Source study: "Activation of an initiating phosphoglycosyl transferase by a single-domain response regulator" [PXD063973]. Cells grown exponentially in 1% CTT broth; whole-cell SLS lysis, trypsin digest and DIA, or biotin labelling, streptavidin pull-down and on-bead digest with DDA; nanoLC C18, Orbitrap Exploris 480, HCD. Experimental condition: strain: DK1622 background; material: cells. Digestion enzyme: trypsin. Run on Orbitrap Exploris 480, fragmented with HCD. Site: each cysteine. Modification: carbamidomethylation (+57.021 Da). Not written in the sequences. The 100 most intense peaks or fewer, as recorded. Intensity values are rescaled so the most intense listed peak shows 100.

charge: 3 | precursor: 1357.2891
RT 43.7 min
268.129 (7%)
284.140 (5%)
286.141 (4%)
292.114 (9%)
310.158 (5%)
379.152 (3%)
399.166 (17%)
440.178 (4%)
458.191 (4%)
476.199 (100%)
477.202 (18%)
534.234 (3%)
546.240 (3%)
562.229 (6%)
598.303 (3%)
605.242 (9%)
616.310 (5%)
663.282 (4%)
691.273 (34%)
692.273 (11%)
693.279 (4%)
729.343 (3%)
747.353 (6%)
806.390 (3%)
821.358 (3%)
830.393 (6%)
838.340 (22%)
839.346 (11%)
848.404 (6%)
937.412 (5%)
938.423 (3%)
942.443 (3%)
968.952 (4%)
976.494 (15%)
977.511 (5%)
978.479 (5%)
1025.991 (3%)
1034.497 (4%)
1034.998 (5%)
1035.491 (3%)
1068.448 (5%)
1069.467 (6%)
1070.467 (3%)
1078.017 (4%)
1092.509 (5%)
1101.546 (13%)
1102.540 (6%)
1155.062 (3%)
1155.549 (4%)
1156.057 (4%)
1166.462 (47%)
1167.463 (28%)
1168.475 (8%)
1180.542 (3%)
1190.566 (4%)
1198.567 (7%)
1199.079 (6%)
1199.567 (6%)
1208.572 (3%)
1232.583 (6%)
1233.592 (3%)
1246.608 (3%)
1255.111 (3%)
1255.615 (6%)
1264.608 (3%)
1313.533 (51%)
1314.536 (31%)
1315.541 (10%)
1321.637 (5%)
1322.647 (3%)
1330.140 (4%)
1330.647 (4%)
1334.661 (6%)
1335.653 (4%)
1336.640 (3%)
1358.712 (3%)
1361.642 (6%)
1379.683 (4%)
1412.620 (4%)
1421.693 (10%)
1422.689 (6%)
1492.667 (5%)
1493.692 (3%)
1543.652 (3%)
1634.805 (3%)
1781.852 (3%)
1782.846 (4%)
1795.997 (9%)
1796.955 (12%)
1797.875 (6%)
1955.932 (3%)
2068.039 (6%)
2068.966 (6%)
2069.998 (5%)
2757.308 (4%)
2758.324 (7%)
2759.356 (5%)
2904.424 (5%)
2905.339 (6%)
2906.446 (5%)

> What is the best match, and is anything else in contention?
{"VATACLMTKPGGFSPDYSALSTASLMVFPWDYEPSTGD": 0.99}

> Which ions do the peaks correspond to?
268.13 -> internal PST-H2O; 284.14 -> internal PW; 286.14 -> internal PST; 292.11 -> y3; 379.15 -> y4; 399.17 -> internal PWD; 458.19 -> y5-H2O; 476.20 -> y5; 477.20 -> internal YEPS; 546.24 -> internal FPWD; 562.23 -> internal PWDY; 598.30 -> b6-H2O; 605.24 -> y6; 616.31 -> b6; 691.27 -> internal PWDYE; 692.27 -> internal PWDYE isotope; 693.28 -> internal PWDYE 2nd isotope; 729.34 -> b7-H2O; 747.35 -> b7; 830.39 -> b8-H2O; 848.40 -> b8; 942.44 -> b18++; 968.95 -> b19-H2O++; 976.49 -> b9; 1034.50 -> b20++; 1035.00 -> b20++ isotope; 1035.49 -> b20++ 2nd isotope; 1078.02 -> b21++; 1155.06 -> b23-H2O++; 1155.55 -> b23-NH3++; 1156.06 -> b23-NH3++ isotope; 1166.46 -> y10; 1167.46 -> y10 isotope; 1168.48 -> y10 2nd isotope; 1198.57 -> b24-H2O++; 1199.08 -> b24-H2O++ isotope; 1255.11 -> b25-H2O++; 1255.62 -> b25-NH3++; 1313.53 -> y11; 1314.54 -> y11 isotope; 1315.54 -> y11 2nd isotope; 1334.66 -> b13; 1335.65 -> b13 isotope; 1412.62 -> y12; 1421.69 -> b14; 1422.69 -> b14 isotope; 1543.65 -> y13; 2757.31 -> b27; 2758.32 -> b27 isotope; 2904.42 -> b28

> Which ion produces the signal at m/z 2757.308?
m/z 2757.308 is labelled b27, which refers to the first 27 residues (VATACLMTKPGGFSPDYSALSTASLMV), charge 1+.

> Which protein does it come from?
Phosphoribosyl transferase domain protein (MXAN_1075, Q1DDD8), residues 198 to 235.

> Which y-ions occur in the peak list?
y3, y4, y5, y6, y10, y11, y12 and y13.